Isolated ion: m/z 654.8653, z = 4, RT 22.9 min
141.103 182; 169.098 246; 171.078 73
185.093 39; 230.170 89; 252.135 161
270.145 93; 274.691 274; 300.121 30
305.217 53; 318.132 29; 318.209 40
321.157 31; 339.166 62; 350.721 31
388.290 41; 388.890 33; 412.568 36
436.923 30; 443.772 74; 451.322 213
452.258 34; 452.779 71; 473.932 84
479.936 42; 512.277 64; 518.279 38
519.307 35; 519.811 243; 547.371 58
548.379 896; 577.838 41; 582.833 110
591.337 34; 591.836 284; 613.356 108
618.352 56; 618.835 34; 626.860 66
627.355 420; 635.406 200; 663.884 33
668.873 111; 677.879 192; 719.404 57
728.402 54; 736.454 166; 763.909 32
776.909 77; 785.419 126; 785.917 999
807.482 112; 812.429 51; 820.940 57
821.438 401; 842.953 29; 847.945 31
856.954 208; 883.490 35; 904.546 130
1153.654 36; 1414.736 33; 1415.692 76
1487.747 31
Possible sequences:
1. [TMTpro]-K[TMTpro]EGDGSATTDAAPATSPK[TMTpro] (confidence 99%)
Molecular formula: C93[13C]21H189N23[15N]6O39
Calculated monoisotopic mass: 2615.4224 Da
Mass error: +3.7 ppm
Explained intensity: 79%
Backbone bonds with an ion: 12 of 17
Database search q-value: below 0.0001
Protein match: Neuromodulin (Gap43, P06837)
Protein positions: 81-98
Species: Mus musculus
Residues the ladder does not order: K1-D4, G5-S6, P13-A14
Ions assigned:
141.103 182 (internal-AP-CO); 169.098 246 (internal-AP); 171.078 73 (n/a)
185.093 39 (internal-SP); 230.170 89 (n/a); 252.135 161 (internal-PAT-H2O)
270.145 93 (internal-PAT); 274.691 274 (y2++); 300.121 30 (internal-TTD-H2O)
305.217 53 (whole tag); 318.132 29 (internal-TTD); 318.209 40 (y3++)
321.157 31 (n/a); 339.166 62 (n/a); 350.721 31 (n/a)
388.290 41 (n/a); 388.890 33 (n/a); 412.568 36 (n/a)
436.923 30 (n/a); 443.772 74 (y6-H2O++); 451.322 213 (y1)
452.258 34 (n/a); 452.779 71 (y6++); 473.932 84 (n/a)
479.936 42 (n/a); 512.277 64 (n/a); 518.279 38 (n/a)
519.307 35 (n/a); 519.811 243 (b4++); 547.371 58 (n/a)
548.379 896 (y2); 577.838 41 (n/a); 582.833 110 (b6-H2O++)
591.337 34 (n/a); 591.836 284 (b6++); 613.356 108 (n/a)
618.352 56 (b7-H2O++); 618.835 34 (b7-NH3++); 626.860 66 (n/a)
627.355 420 (b7++); 635.406 200 (y3); 663.884 33 (n/a)
668.873 111 (b8-H2O++); 677.879 192 (b8++); 719.404 57 (b9-H2O++)
728.402 54 (b9++); 736.454 166 (y4); 763.909 32 (n/a)
776.909 77 (b10-H2O++); 785.419 126 (n/a); 785.917 999 (b10++)
807.482 112 (n/a); 812.429 51 (b11-H2O++); 820.940 57 (n/a)
821.438 401 (b11++); 842.953 29 (n/a); 847.945 31 (b12-H2O++)
856.954 208 (b12++); 883.490 35 (n/a); 904.546 130 (y6)
1153.654 36 (n/a); 1414.736 33 (n/a); 1415.692 76 (n/a)
1487.747 31 (n/a)

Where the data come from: The origin of the sample is Mus musculus. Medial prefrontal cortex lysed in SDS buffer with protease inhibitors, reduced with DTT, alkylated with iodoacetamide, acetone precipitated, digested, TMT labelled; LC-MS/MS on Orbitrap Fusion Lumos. The sample: material: medial prefrontal cortex. The digesting enzyme was trypsin. The mass spectrometer used for acquisition was Orbitrap Fusion Lumos.